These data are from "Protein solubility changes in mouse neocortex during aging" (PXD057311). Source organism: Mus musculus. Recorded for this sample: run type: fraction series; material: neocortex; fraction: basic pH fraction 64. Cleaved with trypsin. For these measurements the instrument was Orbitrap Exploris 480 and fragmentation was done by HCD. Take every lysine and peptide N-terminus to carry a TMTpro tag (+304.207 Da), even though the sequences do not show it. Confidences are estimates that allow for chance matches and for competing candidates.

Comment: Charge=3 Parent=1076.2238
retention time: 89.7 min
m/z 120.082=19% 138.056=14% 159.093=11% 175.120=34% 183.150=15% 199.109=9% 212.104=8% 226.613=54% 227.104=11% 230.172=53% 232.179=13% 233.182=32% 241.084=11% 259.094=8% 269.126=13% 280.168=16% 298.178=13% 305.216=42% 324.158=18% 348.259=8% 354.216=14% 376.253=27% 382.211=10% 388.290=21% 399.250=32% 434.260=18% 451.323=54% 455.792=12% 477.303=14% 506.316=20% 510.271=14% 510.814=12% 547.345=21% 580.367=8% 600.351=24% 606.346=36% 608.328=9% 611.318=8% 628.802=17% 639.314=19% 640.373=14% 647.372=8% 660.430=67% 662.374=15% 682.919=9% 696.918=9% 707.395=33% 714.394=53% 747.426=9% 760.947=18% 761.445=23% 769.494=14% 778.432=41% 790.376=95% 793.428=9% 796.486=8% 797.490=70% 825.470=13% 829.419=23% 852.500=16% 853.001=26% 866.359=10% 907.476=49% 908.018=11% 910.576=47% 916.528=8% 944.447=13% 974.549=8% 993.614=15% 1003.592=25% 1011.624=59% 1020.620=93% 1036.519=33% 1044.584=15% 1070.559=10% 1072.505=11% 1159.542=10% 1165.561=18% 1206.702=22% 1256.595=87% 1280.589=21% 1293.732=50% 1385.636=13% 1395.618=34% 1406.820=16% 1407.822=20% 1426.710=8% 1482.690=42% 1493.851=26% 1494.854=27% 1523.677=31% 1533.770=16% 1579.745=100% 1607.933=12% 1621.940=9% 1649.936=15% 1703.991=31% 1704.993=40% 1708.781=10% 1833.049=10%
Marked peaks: y1+ +K 451.323, y6+ 1020.620, y6++ 510.814, y7+ +W 1206.702, y8+ +S 1293.732, y8++ 647.372, y9+ +L 1406.820, y10+ +S 1493.851, y10++ 747.426, y12+ +PL 1703.991, y12++ 852.500, y13++ +Q 916.528, b1+ +A 376.253, b2+ +T 477.303, b3+ +E 606.346, b4+ +T 707.395, b5+ +A 778.432, b6+ +E 907.476, b7+ +E 1036.519, b8+ +E 1165.561, b9+ +D 1280.589, b10+ +D 1395.618, b11+ +Q 1523.677, y6-NH3+ 1003.592, y13-NH3++ 908.018, a1+ 348.259, precursor-NH3+++ 1070.559, internal-PLS-H2O 280.168, internal-PLS 298.178, immonium W 159.093, tag ion 305.216, y12++ M+1 853.001, y9+ M+1 1407.822, y10+ M+1 1494.854, y12+ M+1 1704.993
Possible sequences:
  ATETAEEEDDQPLSLSWPTNTRK (secure)
Modified residues: only the fixed ones | Chemical formula: C126[13C]14H222N32[15N]4O50 | Precursor error: +6.5 ppm | Explained intensity: 38% | Cleavages seen: 17 of 22 | From protein: Sodium/potassium/calcium exchanger 2 (Slc24a2, Q8BUN9) | Protein positions: 452-474 | Measured neutral mass: 3225.650 Da